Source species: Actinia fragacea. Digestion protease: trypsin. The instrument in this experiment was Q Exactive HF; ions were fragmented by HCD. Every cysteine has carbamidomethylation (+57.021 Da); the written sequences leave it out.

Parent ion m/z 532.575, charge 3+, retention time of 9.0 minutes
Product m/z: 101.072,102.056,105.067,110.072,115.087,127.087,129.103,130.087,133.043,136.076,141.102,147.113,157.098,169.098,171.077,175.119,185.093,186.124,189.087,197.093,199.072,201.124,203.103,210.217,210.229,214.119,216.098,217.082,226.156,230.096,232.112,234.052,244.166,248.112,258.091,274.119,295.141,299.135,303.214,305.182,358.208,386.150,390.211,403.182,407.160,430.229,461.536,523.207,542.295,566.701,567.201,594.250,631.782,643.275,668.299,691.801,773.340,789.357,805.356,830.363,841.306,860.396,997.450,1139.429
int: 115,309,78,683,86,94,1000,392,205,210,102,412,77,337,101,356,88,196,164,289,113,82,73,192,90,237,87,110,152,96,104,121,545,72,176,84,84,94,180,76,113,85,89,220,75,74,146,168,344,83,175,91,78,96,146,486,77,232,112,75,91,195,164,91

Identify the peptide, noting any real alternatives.
VNPCQHASCPSNPK
Match confidence: confident, 99%
Close rivals: -

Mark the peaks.
101.072 -> imm Q, 110.072 -> imm H, 129.103 -> y1-H2O, 130.087 -> y1-NH3, 133.043 -> imm C(cam), 147.113 -> y1, 186.124 -> a2, 197.093 -> b2-NH3, 214.119 -> b2, 226.156 -> y2-H2O, 244.166 -> y2, 299.135 -> int(PSN), 358.208 -> y3, 386.150 -> int(PCQ), 461.536 -> y12+++, 523.207 -> int(PCQH), 542.295 -> y5, 594.250 -> int(PCQHA), 643.275 -> y11++, 691.801 -> y12++, 789.357 -> y7, 860.396 -> y8, 997.450 -> y9